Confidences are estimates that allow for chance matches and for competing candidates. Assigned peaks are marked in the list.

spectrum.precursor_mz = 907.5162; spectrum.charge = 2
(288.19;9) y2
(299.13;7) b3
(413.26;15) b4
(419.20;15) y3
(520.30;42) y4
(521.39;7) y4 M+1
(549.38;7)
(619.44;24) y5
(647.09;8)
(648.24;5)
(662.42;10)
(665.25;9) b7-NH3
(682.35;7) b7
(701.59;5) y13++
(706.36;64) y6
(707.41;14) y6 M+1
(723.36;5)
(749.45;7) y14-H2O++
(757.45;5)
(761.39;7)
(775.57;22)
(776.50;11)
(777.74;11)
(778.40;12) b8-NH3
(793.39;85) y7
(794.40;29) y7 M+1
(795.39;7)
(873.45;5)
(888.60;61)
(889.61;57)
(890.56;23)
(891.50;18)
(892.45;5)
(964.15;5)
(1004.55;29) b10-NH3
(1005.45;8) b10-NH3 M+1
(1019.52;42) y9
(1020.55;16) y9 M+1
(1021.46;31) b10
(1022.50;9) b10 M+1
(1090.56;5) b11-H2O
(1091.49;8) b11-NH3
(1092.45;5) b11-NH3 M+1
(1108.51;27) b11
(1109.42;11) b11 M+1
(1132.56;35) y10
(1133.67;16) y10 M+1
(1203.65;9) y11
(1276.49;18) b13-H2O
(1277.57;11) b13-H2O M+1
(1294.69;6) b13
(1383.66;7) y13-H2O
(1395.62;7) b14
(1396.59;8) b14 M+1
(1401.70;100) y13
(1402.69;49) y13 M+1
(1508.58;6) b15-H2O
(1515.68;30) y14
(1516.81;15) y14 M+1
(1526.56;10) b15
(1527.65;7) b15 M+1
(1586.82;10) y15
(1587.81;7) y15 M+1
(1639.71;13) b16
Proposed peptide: NLANPTALLLSSVTMLR
How sure: 0.99
Modified residues: none
Calculated mass: 1813.0132 Da
Share of listed intensity explained: 77%
Backbone bonds with an ion: 13 of 16

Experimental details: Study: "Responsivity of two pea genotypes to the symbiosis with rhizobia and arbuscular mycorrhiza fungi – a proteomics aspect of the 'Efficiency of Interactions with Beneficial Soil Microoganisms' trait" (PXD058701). Species sampled: Lathyrus oleraceus. Roots ground frozen, phenol extraction with methanol/ammonium acetate precipitation, TCEP/iodoacetamide, trypsin digestion, C18 stage-tip cleanup; label-free nanoLC (PepMap C18) DDA on LTQ-Orbitrap XL. Conditions of this sample: strain: k-8274 (cv. Vendevil, highly responsive); material: root; treatment: Rhizobium leguminosarum bv. viciae RCAM 1026 + arbuscular mycorrhizal fungi; time: 4 weeks growth; medium: non-sterile soil. Digested with trypsin. MS2 fragmentation method: CID. The fragment scans are low resolution (about ±0.5 m/z).